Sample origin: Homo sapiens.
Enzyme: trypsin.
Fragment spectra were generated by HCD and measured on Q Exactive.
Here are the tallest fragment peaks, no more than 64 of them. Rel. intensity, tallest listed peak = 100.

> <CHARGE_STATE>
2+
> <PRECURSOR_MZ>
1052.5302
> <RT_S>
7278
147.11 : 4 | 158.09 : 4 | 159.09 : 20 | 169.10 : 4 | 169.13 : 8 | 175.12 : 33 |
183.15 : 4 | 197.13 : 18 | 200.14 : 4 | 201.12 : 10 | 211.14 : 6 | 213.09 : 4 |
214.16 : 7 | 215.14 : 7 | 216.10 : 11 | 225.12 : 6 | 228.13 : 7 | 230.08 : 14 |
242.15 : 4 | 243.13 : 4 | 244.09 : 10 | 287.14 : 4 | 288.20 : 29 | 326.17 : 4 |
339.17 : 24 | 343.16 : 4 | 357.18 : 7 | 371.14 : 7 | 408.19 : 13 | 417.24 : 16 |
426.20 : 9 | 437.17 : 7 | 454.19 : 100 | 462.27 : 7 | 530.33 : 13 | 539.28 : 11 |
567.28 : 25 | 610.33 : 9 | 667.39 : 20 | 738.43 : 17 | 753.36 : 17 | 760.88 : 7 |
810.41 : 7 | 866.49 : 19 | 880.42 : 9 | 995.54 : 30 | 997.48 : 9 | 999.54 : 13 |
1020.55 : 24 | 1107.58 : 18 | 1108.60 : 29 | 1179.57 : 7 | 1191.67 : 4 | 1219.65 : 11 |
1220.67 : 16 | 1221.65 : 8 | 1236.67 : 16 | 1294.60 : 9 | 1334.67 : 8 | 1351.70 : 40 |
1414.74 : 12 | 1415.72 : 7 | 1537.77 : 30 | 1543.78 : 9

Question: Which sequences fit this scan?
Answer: (pyro)-QLNDLWDQIEQAHLELR
Conf.: 99%

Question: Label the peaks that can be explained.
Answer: y(1)-NH3+ = 158.09 | immonium W = 159.09 | y(1)+ = 175.12 | a(2)+ = 197.13 | internal-LN-CO = 200.14 | internal-QI-CO = 214.16 | internal-IE-CO = 215.14 | internal-DQ-CO = 216.10 | b(2)+ = 225.12 | internal-LN = 228.13 | internal-ND = 230.08 | internal-QI = 242.15 | internal-IE = 243.13 | internal-DQ = 244.09 | y(2)+ = 288.20 | b(3)+ = 339.17 | internal-LND = 343.16 | internal-DQI = 357.18 | y(3)+ = 417.24 | a(4)+ = 426.20 | b(4)-NH3+ = 437.17 | b(4)+ = 454.19 | y(4)+ = 530.33 | a(5)+ = 539.28 | b(5)+ = 567.28 | y(10)-NH3++ = 610.33 | y(5)+ = 667.39 | y(6)+ = 738.43 | b(6)+ = 753.36 | y(12)-NH3++ = 760.88 | y(7)+ = 866.49 | y(8)+ = 995.54 | y(10)-NH3+ = 1219.65 | y(10)+ = 1236.67 | y(11)-NH3+ = 1334.67 | y(11)+ = 1351.70 | y(12)+ = 1537.77

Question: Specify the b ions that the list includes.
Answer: b2, b3, b4, b5 and b6.

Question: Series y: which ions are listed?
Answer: y1, y2, y3, y4, y5, y6, y7, y8, y10, y11 and y12.

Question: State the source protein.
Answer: Cell division cycle 5-like protein (CDC5L, Q99459), residues 734 to 750.

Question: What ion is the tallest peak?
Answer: The peak at m/z 454.19 is assigned to b(4)+, which represents the first 4 residues (QLND), charge 1+.